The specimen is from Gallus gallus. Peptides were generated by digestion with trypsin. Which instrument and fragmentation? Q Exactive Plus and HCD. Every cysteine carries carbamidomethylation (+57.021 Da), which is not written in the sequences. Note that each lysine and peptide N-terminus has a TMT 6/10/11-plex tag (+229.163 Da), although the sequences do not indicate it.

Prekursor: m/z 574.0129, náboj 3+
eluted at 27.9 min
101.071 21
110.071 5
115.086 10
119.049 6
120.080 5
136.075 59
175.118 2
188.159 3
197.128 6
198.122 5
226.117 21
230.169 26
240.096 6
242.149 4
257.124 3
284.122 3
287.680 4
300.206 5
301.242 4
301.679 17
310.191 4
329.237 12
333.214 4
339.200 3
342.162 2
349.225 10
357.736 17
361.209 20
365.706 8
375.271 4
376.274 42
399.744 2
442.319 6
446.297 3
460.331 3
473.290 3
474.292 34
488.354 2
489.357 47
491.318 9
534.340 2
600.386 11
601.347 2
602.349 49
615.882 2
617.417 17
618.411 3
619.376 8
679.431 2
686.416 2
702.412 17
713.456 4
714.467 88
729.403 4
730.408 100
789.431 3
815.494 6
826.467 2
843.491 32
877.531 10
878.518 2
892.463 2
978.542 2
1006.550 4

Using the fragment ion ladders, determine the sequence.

The precursor ion (m/z 574.0129, charge 3+) has a neutral mass of 1719.017 Da.

The y ions, taken from the C-terminus, build up from water plus a proton (19.018):
y1 376.274: +357.256 = K(+229.16)
y2 489.357: +113.083 = L/I
y3 617.417: +128.060 = Q
y4 714.467: +97.050 = P
y5 877.531: +163.064 = Y
MH+ minus the last y ion: 842.49 = a stretch that the mass alone does not identify

Series: b; read from: N-terminus; start: a proton (1.007):
b1 361.209: +360.202 = M with the terminal +229.16
b2 474.292: +113.083 = L/I
b3 602.349: +128.057 = Q
b4 730.408: +128.059 = Q
b5 843.491: +113.083 = L/I
b6 1006.550: +163.059 = Y

Match = MIQQIYPQIK, mass (calc.) = 1719.016 Da. These steps cannot tell L from I.

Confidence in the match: 99%
Interpreted peaks: 101.071 -> immonium Q, 136.075 -> immonium Y, 198.122 -> int(PQ-CO), 226.117 -> int(PQ), 230.169 -> cleaved tag, 242.149 -> int(IQ), 257.124 -> int(QQ), 333.214 -> a1, 339.200 -> int(PQI), 349.225 -> y4-NH3 2+, 357.736 -> y4 2+, 361.209 -> b1, 376.274 -> y1, 446.297 -> a2, 474.292 -> b2, 489.357 -> y2, 600.386 -> y3-NH3, 602.349 -> b3, 617.417 -> y3, 702.412 -> a4, 714.467 -> y4, 730.408 -> b4, 815.494 -> a5, 826.467 -> b5-NH3, 843.491 -> b5, 877.531 -> y5, 1006.550 -> b6